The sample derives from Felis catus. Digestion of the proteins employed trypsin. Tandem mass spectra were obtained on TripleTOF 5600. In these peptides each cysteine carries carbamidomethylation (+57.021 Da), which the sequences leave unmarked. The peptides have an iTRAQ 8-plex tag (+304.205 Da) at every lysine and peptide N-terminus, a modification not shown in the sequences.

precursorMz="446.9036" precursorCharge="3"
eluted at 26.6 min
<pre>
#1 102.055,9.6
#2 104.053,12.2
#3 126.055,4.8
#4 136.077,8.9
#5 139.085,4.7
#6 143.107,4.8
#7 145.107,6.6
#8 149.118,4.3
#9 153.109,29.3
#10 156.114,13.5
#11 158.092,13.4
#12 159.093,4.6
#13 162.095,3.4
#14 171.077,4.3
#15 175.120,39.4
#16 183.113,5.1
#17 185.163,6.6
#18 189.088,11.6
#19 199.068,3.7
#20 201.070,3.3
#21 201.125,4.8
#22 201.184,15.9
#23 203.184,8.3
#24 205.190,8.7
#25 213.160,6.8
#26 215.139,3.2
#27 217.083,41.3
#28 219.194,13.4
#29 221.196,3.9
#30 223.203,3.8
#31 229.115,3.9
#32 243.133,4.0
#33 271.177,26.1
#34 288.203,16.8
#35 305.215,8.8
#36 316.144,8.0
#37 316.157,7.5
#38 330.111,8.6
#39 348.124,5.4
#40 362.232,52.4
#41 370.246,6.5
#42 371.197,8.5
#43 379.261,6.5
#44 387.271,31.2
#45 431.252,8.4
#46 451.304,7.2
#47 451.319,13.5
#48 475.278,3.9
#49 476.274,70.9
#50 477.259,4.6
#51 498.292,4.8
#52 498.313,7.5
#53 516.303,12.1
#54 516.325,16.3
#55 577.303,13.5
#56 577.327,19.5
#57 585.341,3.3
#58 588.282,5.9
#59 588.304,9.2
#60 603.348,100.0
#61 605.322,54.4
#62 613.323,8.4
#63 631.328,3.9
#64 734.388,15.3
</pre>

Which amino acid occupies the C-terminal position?
R = arginine.

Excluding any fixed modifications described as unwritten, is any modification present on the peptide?
None to report.

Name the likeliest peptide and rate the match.
#1 GNEMSEVLR	99%

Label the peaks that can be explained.
102.055 (E immonium), 104.053 (M immonium), 158.092 (y_1-NH3), 175.120 (y_1), 189.088 (internal SE-CO), 213.160 (internal VL), 217.083 (internal SE), 271.177 (y_2-NH3), 288.203 (y_2), 305.215 (cleaved tag), 330.111 (internal EMS-H2O), 348.124 (internal EMS), 362.232 (b_1), 370.246 (y_3-NH3), 387.271 (y_3), 476.274 (b_2), 577.327 (a_3), 585.341 (y_5-H2O), 603.348 (y_5), 605.322 (b_3), 734.388 (y_6)

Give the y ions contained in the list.
y1, y2, y3, y5 and y6.